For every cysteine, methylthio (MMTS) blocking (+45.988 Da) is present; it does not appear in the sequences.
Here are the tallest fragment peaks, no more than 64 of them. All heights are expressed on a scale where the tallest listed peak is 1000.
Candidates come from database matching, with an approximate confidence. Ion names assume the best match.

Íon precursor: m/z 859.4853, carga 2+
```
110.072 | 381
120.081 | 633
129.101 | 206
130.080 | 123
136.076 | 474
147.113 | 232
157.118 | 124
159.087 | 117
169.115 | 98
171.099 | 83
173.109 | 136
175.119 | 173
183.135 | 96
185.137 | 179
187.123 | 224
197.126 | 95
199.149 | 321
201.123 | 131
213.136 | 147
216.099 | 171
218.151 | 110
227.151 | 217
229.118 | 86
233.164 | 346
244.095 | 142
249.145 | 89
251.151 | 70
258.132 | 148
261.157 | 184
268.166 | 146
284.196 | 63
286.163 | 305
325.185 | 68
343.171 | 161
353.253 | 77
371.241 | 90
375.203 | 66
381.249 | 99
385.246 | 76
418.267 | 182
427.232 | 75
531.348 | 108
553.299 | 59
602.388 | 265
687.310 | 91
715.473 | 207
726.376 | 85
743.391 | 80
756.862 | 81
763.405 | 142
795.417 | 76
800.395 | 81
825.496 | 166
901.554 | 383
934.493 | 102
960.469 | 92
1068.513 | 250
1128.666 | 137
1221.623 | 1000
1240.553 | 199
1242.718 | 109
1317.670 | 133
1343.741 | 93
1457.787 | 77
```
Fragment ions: 147.113 y1+ +K; 418.267 y4+ +SAI; 531.348 y5+ +L; 602.388 y6+ +A; 715.473 y7+ +I; 901.554 y8+ +W; 1128.666 y10+ +NL; 1242.718 y11+ +N; 1343.741 y12+ +T; 1457.787 y13+ +N; 261.157 b2+ +IF; 375.203 b3+ +N; 129.101 y1-H2O+; 687.310 b6-NH3+; 800.395 b7-NH3+; 233.164 a2+; 385.246 internal IALS; 120.081 immonium F
Sequences that fit:
1. IFNTNNLWIALSAIK	0.98
Theoretical neutral mass: 1716.9563 Da | Intensity explained: 32% | Bond coverage: 10 of 14 | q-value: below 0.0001 | Neutral mass: 1716.956 Da

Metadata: The sample analysed here came from Gallus gallus. Experimental condition: strain: specific-pathogen-free White Leghorn; material: spleen; time: 4 days post-infection. Digested with trypsin. Spectra were acquired on Q Exactive.